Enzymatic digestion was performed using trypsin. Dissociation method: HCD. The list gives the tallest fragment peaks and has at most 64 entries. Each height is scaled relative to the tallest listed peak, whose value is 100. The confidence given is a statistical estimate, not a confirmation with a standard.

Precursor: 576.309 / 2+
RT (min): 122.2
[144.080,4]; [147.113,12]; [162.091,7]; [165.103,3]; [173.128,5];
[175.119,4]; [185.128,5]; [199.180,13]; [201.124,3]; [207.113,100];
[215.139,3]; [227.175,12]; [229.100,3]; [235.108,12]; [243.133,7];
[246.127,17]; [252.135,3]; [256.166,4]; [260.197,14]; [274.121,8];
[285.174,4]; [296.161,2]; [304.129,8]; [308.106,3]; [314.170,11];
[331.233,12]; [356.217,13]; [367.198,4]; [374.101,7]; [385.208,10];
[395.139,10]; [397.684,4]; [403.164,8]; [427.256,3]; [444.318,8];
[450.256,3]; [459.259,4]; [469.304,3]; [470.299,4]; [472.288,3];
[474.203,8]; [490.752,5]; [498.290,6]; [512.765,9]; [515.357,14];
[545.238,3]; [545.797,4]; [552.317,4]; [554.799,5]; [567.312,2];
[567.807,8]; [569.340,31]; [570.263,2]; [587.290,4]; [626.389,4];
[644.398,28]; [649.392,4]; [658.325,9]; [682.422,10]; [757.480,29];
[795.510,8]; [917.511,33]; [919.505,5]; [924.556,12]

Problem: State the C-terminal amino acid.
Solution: K, that is, lysine.

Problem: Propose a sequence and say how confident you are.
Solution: SFC[Carbamidomethyl]LEALALK
Match probability: 99%

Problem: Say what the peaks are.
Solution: y1 at 147.113; y2 at 260.197; y3 at 331.233; y4 at 444.318; y5 at 515.357; y6 at 644.398; y7 at 757.480; y8 at 917.511; y8++ at 459.259; b2 at 235.108; b3 at 395.139; y6-H2O at 626.389; y8-H2O++ at 450.256; a2 at 207.113; int AL at 185.128; int LE-CO at 215.139; int LE at 243.133; int C[Carbamidomethyl]L-CO at 246.127; int ALA at 256.166; int C[Carbamidomethyl]L at 274.121; int LEA-H2O at 296.161; int FC[Carbamidomethyl] at 308.106; int LEA at 314.170; int EALA at 385.208; int C[Carbamidomethyl]LE at 403.164; int LEAL at 427.256; int C[Carbamidomethyl]LEA at 474.203

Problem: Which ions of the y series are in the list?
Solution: y1, y2, y3, y4, y5, y6, y7 and y8.

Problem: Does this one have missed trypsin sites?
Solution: It has none.